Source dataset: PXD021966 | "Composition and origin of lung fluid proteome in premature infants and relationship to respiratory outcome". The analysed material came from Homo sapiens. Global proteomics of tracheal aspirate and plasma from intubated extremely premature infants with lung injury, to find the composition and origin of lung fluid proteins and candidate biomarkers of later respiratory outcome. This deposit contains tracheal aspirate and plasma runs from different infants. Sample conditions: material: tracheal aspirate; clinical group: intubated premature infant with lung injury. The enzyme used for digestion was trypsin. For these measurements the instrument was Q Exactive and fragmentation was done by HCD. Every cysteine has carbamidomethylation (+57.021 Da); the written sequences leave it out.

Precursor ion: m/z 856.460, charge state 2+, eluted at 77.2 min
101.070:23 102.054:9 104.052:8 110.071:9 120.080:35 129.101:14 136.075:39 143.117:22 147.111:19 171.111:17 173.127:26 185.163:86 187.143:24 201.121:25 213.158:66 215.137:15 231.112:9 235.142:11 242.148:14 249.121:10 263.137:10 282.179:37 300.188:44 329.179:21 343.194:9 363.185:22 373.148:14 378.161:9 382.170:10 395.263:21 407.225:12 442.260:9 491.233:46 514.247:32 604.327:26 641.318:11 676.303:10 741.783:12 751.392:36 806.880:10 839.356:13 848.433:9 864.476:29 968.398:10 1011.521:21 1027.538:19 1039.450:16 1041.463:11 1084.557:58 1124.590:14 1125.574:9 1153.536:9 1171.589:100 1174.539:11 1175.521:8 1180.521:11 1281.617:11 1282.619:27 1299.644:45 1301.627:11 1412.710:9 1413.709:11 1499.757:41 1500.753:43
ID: LVSLQSGYLFIQTDK (0.99)
Modifications: none; Elemental formula: C79H126N18O24; Calculated mass: 1710.9192 Da; Cleavages seen: 11 of 14; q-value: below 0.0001; Measured neutral mass: 1710.905 Da
Peak labels: y10 1171.59; a2 185.16; b2 213.16; y9 1084.56; y11 1299.64; b3 300.19; y13 M+1 1500.75; y13 1499.76; Imm-Y 136.08; b3-H2O 282.18; y6 751.39; Imm-F 120.08; y7 864.48; y11-NH3 1282.62; internal-SL-CO 173.13; y5 604.33; internal-SL 201.12; Imm-Q 101.07; y3 363.19; internal-SLQ 329.18; b4-H2O 395.26; y1 147.11; y8 1027.54; internal-LQ 242.15; y1-H2O 129.10; y11-H2O^2 641.32; internal-IQT 343.19